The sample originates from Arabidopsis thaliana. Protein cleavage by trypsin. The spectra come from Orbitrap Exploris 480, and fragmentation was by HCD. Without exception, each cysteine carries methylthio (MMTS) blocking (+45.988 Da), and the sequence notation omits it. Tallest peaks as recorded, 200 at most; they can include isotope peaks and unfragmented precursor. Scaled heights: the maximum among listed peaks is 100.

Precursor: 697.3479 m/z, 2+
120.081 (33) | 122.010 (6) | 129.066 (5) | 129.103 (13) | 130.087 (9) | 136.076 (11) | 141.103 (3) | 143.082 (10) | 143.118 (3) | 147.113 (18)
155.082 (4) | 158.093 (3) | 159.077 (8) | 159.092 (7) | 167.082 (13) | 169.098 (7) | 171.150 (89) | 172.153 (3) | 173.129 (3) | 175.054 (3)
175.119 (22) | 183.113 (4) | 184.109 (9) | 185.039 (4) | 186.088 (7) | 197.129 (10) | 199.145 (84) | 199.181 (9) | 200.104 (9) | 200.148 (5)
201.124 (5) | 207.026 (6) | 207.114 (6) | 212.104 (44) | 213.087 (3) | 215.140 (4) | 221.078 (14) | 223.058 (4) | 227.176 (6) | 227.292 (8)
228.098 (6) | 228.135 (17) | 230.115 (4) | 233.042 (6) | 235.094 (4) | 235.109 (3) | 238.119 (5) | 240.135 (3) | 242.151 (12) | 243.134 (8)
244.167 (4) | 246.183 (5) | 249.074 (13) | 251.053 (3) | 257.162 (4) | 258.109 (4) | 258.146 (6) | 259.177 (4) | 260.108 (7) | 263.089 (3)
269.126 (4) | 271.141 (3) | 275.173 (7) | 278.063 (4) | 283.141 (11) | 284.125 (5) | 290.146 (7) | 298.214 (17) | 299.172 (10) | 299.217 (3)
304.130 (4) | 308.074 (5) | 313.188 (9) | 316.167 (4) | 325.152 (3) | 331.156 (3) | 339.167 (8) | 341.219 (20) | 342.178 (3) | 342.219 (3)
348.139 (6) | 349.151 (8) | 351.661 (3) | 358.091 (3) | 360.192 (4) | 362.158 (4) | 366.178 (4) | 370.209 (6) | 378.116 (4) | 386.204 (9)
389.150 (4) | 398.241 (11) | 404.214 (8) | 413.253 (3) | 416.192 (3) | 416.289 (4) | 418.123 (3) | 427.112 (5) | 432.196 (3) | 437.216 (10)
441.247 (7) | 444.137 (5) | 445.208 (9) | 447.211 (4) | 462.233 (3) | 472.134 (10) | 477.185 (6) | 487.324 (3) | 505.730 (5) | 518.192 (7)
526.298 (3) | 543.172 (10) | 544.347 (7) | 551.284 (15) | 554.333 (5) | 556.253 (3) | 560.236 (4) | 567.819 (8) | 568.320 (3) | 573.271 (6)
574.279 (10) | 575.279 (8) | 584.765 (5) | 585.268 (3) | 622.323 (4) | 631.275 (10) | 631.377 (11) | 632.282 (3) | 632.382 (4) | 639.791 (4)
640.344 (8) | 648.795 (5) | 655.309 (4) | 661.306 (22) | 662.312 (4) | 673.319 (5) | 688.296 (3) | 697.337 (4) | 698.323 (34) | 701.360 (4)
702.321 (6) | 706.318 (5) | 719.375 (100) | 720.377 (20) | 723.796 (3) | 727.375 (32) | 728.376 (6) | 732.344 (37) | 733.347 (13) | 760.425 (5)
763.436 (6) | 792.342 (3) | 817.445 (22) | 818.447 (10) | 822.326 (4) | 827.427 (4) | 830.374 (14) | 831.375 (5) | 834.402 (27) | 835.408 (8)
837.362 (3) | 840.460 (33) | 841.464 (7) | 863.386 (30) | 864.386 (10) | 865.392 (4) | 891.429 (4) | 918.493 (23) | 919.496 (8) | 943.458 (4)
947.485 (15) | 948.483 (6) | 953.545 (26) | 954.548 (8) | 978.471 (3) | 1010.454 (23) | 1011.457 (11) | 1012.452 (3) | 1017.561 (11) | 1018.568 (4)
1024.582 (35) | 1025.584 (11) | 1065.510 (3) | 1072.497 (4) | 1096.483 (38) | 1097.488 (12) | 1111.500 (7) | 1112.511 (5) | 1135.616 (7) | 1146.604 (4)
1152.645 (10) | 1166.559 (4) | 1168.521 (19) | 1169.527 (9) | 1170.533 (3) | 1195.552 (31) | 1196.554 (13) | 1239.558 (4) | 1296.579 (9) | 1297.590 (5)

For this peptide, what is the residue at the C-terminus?
Lysine (K)

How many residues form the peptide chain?
Its length is 12 residues.

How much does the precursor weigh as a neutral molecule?
1392.681 Da, from (m/z − 1.00728) × 2.

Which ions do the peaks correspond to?
ion	m/z
imm. F	120.081
y1-H2O	129.103
y1-NH3	130.087
y1	147.113
a2	171.150
a2 isotope	172.153
b2	199.145
b2 isotope	200.148
y2-H2O	257.162
y2-NH3	258.146
y2	275.173
internal-DPA	284.125
b3	298.214
b3 isotope	299.217
internal-PAF	316.167
y6++	360.192
internal-VCI	362.158
internal-CID	378.116
y3-H2O	386.204
y3	404.214
internal-PAFE	445.208
b4	447.211
internal-VCID	477.185
y4	551.284
internal-PAFEQ	573.271
y5	622.323
y6-H2O	701.360
y6	719.375
y6 isotope	720.377
y7	834.402
y7 isotope	835.408
y8	947.485
y8 isotope	948.483
y9	1096.483
y9 isotope	1097.488
y10	1195.552
y10 isotope	1196.554

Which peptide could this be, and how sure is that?
VVVCIDPAFEQK [very high, 99%]